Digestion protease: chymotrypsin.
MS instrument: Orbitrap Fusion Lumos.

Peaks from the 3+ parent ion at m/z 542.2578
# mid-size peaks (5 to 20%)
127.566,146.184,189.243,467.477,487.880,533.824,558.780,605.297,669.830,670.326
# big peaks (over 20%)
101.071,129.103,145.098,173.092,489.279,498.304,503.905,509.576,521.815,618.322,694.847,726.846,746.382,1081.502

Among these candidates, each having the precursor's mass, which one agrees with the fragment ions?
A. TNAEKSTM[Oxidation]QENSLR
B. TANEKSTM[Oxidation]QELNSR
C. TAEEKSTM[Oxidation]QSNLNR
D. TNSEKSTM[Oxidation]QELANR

B, that is, TANEKSTM[Oxidation]QELNSR. Ion types: b and y; matched: 6 for A, 8 for B, 2 for C and 0 for D.

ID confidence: 0.99
Peaks accounted for: a2 (145.098), y12++ (726.846), b2 (173.092), y12-CH4SO++ (694.847), y5 (618.322), y4 (489.279), y6 (746.382), Imm-Q (101.071), y9 (1081.502), y11++ isotope (670.326), y10++ (605.297), y11++ (669.830)